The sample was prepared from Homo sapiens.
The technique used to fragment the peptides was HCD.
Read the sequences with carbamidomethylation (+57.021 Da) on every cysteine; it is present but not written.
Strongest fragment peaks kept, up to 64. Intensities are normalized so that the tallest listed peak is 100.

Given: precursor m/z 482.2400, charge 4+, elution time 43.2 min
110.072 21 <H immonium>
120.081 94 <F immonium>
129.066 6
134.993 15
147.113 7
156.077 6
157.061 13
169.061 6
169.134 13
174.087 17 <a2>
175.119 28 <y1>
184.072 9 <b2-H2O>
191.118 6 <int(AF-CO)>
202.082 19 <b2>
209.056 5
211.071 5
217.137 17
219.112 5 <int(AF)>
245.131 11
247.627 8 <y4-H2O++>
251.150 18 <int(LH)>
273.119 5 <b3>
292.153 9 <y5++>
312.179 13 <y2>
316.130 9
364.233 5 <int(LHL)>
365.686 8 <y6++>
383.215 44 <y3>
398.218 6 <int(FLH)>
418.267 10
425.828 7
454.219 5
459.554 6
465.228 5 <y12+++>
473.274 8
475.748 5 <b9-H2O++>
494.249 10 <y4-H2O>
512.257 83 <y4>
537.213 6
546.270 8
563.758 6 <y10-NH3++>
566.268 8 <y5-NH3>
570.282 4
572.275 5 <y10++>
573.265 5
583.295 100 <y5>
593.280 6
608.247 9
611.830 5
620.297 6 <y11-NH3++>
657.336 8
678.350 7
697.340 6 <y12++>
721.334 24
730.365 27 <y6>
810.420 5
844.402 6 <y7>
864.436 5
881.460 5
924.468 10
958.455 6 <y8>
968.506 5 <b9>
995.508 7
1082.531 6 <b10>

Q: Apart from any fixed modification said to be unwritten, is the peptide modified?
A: No, none.

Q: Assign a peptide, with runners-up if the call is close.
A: NSAFLHLGQNNFAEAHR (99%)

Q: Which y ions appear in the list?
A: y1, y2, y3, y4, y5, y6, y7, y8, y10 and y12.

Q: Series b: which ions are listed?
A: b2, b3, b9 and b10.